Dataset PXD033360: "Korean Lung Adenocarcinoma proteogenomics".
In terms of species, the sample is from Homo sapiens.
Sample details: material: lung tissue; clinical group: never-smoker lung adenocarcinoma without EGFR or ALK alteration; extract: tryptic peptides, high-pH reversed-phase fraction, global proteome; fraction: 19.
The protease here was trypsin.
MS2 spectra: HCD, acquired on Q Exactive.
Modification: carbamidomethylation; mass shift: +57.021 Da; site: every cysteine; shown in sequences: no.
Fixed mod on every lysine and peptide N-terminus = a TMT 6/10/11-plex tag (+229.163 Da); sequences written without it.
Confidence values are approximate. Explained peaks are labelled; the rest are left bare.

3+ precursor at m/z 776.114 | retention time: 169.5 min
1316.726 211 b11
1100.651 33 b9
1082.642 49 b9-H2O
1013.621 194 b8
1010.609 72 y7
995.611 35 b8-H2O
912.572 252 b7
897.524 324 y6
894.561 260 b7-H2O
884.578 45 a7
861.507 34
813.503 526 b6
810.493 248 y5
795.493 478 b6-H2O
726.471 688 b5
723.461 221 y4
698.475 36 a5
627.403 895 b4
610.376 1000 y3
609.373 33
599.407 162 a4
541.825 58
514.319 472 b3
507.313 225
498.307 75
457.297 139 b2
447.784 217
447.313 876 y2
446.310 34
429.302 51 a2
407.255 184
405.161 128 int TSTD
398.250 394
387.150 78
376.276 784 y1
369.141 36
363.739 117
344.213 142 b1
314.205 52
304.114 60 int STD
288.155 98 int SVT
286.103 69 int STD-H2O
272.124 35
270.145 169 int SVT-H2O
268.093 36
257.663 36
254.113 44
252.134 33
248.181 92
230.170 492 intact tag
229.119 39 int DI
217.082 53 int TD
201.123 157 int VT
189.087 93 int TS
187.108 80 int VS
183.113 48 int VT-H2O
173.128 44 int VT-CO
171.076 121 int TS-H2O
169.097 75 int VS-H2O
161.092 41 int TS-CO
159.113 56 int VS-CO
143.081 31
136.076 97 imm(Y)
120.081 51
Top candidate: NLGIVSVTSTDISSLYAK
ID confidence: 99%
Chemical formula: C98[13C]8H178N22[15N]2O33
Theoretical neutral mass: 2325.3197 Da
Bond coverage: 16 of 17
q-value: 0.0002
Protein's organism: Homo sapiens